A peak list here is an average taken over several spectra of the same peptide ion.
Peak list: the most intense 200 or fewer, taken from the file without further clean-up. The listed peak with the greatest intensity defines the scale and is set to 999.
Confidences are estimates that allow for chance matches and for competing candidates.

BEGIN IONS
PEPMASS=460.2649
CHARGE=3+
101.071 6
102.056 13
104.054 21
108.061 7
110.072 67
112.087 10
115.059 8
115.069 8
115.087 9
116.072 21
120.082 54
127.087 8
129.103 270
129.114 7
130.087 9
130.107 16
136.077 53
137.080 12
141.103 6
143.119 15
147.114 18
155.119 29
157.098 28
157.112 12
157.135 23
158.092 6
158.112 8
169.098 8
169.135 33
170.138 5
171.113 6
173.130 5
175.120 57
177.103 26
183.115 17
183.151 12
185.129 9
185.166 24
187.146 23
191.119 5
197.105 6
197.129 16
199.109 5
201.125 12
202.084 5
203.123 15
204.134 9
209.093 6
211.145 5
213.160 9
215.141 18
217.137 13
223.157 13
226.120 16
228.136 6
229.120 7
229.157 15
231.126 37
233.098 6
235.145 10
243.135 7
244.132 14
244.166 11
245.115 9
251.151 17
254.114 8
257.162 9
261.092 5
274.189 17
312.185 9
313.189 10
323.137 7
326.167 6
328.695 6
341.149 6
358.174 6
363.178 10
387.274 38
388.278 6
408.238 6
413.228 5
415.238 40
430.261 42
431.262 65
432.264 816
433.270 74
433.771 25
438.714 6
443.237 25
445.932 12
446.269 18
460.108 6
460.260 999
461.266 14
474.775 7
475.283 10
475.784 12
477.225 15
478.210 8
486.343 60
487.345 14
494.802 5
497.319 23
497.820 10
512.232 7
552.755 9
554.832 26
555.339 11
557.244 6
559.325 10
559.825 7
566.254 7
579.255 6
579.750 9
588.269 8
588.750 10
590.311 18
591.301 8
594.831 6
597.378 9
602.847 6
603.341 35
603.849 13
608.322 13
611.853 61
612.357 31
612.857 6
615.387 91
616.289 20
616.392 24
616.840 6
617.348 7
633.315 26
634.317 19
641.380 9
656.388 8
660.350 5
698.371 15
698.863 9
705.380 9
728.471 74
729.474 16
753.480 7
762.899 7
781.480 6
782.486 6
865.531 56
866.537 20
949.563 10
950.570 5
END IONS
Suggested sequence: (carb)-INDKHIEVIVR, probability 0.99
Modified residues: carbamylation on the N-terminus; Formula: C60H103N19O18; Matched intensity: 27%; Backbone bonds with an ion: 10 of 10; Order not fixed by the main ion series: none
Annotated peaks: 102.06 is imm. E; 110.07 is imm. H; 112.09 is imm. R-NH3; 129.10 is a1; 129.11 is imm. R; 130.11 is a1+i; 157.10 is b1; 157.11 is y1-H2O; 158.09 is y1-NH3; 175.12 is y1; 254.11 is b2-NH3; 257.16 is y2-NH3; 274.19 is y2; 326.17 is b5^2; 358.17 is a3; 387.27 is y3; 388.28 is y3+i; 408.24 is y10^3; 438.71 is b7-NH3^2; 486.34 is y4; 487.35 is y4+i; 497.32 is y8^2; 497.82 is y8^2+i; 554.83 is y9^2; 555.34 is y9^2+i; 597.38 is y5-H2O; 602.85 is b10^2; 603.34 is y10-NH3^2; 603.85 is y10-NH3^2+i; 611.85 is y10^2; 612.36 is y10^2+i; 612.86 is y10^2+2i; 615.39 is y5; 616.39 is y5+i; 633.32 is b5-H2O; 634.32 is b5-H2O+i; 728.47 is y6; 729.47 is y6+i; 865.53 is y7; 866.54 is y7+i

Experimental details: The material is from Escherichia coli. Fragmentation: HCD.